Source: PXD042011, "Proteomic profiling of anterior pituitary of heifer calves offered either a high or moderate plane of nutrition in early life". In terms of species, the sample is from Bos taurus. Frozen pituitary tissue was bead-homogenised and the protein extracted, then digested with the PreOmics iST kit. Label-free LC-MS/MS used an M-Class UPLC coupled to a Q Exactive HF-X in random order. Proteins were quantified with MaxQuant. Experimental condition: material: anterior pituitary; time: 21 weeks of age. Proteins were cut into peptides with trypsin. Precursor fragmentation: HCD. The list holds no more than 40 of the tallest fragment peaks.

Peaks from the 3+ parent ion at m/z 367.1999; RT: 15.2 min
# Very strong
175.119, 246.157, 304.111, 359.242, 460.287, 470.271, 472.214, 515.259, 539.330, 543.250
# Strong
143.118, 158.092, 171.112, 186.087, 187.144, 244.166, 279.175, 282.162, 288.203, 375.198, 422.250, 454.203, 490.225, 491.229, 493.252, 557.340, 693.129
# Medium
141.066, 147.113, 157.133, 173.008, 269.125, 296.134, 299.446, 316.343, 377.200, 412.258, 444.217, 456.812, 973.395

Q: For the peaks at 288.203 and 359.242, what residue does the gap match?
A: The peaks are 71.039 apart, matching alanine (A) with residue mass 71.037.

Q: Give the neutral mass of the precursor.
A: 1098.578 Da, calculated as (m/z − 1.00728) × 3.

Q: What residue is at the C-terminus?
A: Arginine, symbol R.

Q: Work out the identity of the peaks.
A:
mz,ion
175.119,y1+
288.203,y2+
359.242,y3+
460.287,y4+
557.340,y5+
279.175,y5++
472.214,b4+
543.250,b5+
158.092,y1-NH3+
539.330,y5-H2O+
269.125,b2-NH3+
454.203,b4-H2O+
444.217,a4+
515.259,a5+

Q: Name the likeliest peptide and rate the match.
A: EREGAPTALR
Confidence: 99%

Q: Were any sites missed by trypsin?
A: 1: after R2.

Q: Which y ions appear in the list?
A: y1, y2, y3, y4 and y5.